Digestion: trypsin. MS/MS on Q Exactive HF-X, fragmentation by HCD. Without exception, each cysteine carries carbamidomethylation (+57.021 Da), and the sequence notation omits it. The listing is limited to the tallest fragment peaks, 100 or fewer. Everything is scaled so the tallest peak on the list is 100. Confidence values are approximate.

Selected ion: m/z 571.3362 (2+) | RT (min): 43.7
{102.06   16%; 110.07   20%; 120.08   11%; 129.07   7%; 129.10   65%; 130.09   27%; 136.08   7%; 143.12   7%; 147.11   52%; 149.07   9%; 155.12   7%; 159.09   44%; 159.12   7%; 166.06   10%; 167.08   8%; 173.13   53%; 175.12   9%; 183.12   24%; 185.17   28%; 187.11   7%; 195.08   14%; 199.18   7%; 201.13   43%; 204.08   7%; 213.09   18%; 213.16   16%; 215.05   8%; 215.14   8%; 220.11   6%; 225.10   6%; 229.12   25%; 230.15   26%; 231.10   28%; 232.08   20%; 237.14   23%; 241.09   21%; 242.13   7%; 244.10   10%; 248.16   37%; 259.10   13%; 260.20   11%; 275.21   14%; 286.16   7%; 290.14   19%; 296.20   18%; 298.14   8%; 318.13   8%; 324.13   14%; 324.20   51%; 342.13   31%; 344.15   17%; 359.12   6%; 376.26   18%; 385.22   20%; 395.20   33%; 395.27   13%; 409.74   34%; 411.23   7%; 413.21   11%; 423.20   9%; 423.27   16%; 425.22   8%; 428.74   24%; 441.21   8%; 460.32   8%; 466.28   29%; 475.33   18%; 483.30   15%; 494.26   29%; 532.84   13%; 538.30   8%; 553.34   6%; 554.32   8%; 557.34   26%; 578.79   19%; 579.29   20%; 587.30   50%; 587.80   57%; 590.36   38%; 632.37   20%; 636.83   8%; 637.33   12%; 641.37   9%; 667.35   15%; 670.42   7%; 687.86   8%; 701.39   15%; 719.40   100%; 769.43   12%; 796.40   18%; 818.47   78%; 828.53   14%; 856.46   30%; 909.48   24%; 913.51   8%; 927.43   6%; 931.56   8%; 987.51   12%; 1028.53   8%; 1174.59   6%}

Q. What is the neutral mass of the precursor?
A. From (m/z − 1.00728) × 2 we get 1140.658 Da.

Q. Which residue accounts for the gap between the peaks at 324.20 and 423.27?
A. The two peaks differ by 99.07; this matches valine (V), residue mass 99.07.

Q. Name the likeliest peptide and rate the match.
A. (pyro)-QVIVEDVTKK
Estimated confidence: 99%

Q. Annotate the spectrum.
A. 719.40 is y6, 818.47 is y7, 129.10 is y1-H2O, 147.11 is y1, 324.20 is b3, 590.36 is y5, 409.74 is y7^2+, 466.28 is y8^2+, 130.09 is y1-NH3, 183.12 is a2, 475.33 is y4, 376.26 is y3, 296.20 is a3, 344.15 is internal VED, 423.27 is b4, 102.06 is imm E, 701.39 is y6-H2O, 275.21 is y2, 395.27 is a4, 931.56 is y8

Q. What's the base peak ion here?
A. Identity of m/z 719.40: y6 - the last 6 residues (EDVTKK), charge 1+.

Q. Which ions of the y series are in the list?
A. y1, y2, y3, y4, y5, y6, y7 and y8.

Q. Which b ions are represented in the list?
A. b3 and b4.

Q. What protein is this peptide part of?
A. Large ribosomal subunit protein uL10 (rplJ, A0A2R7ZTL2, Carnobacterium divergens), residues 10 to 19.